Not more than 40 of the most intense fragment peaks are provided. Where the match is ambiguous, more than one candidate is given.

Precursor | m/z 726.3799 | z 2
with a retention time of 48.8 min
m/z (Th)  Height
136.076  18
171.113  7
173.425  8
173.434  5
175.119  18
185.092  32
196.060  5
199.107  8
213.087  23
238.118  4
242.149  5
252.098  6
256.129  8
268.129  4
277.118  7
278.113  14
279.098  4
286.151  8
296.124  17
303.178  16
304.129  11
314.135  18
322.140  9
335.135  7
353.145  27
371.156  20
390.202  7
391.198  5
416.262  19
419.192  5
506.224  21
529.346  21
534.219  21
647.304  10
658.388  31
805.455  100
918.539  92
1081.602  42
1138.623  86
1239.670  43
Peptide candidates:
1) DPTGYIFELIQR (99%)
Modifications: none | Intensity explained: 93%
Assignments: Y immonium at 136.076, int PT-CO at 171.113, y1+ at 175.119, a2+ at 185.092, int PT at 199.107, b2+ at 213.087, int PTG-H2O at 238.118, int IQ at 242.149, int PTG at 256.129, int FE at 277.118, y2-NH3+ at 286.151, b3-H2O+ at 296.124, y2+ at 303.178, int TGY-H2O at 304.129, b3+ at 314.135, int TGY at 322.140, b4-H2O+ at 353.145, b4+ at 371.156, int IFE at 390.202, y3+ at 416.262, int PTGY at 419.192, a5+ at 506.224, y4+ at 529.346, b5+ at 534.219, b6+ at 647.304, y5+ at 658.388, y6+ at 805.455, y7+ at 918.539, y8+ at 1081.602, y9+ at 1138.623, y10+ at 1239.670

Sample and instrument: Digestion of the proteins employed trypsin. Tandem mass spectra were obtained on Orbitrap Fusion by means of HCD fragmentation.